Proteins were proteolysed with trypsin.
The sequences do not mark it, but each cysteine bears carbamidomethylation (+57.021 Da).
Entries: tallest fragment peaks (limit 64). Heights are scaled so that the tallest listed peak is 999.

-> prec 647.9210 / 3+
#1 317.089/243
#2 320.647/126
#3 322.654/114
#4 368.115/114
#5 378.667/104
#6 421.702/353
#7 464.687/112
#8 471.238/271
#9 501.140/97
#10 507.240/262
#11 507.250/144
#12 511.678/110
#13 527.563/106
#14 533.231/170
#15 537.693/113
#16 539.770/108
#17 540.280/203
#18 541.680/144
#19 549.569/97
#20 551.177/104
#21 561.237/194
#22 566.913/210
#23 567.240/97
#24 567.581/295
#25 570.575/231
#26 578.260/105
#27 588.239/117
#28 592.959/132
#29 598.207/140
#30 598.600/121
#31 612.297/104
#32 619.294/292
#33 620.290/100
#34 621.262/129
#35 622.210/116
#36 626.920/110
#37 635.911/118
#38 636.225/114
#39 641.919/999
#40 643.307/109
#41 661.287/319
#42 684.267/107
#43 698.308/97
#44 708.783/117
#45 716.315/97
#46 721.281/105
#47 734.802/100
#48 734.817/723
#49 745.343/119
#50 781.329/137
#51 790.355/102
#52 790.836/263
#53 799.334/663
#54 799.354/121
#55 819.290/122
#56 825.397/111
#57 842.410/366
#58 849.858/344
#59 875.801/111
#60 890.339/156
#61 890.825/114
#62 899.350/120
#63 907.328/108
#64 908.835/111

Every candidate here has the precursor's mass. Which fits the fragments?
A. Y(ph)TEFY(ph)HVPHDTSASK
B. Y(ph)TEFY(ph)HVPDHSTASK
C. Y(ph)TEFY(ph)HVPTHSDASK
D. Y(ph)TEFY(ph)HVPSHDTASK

Result: C, Y(ph)TEFY(ph)HVPTHSDASK. The b and y ions that match come to 11 for A, 11 for B, 13 for C and 11 for D.

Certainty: 99%
Fragment annotation: 317.089 -> a2, 322.654 -> y6++, 421.702 -> y8++, 471.238 -> y9++, 501.140 -> b6++, 507.240 -> y5, 533.231 -> y13+++, 539.770 -> y10++, 541.680 -> b7-H2O++, 566.913 -> y14+++, 641.919 -> parent-H2O+++, 661.287 -> y11++, 734.817 -> y12++, 745.343 -> y7, 790.836 -> y13-NH3++, 799.334 -> y13++, 819.290 -> b12++, 842.410 -> y8, 849.858 -> y14++